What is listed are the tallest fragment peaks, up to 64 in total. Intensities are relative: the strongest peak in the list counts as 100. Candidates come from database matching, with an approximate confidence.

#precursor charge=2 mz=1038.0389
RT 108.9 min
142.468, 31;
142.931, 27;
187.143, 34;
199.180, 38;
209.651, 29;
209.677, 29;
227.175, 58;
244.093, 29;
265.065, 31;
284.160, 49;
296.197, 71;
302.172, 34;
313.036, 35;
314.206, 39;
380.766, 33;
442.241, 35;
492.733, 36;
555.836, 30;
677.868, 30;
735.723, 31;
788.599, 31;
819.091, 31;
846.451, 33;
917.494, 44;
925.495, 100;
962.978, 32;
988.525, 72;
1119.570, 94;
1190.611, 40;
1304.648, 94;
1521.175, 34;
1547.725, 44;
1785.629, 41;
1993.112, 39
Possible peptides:
  LLSLTNENAMAANEELTIK (secure, 99%)
Modifications: none
Chemical formula: C88H151N23O32S
Theoretical neutral mass: 2074.0616 Da
Precursor error: +0.8 ppm
Share of listed intensity explained: 51%
Bond coverage: 9 of 18
Protein's organism: Sparus aurata
Stretches of unproven order: L4-T5, N6-E7, N13-K19
Peaks accounted for: 1304.65: y12+; 1119.57: y10+; 988.53: y9+; 296.20: b3-H2O+; 227.18: b2+; 284.16: internal-SLT-H2O; 1547.73: y14+; 917.49: y8+; 1190.61: y11+; 314.21: b3+; 199.18: a2+; 302.17: internal-SLT; 846.45: y7+; 244.09: internal-NE

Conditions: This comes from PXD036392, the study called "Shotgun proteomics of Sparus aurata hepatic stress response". Sample organism: Sparus aurata. Protease for the digest: trypsin. Source instrument: Q Exactive.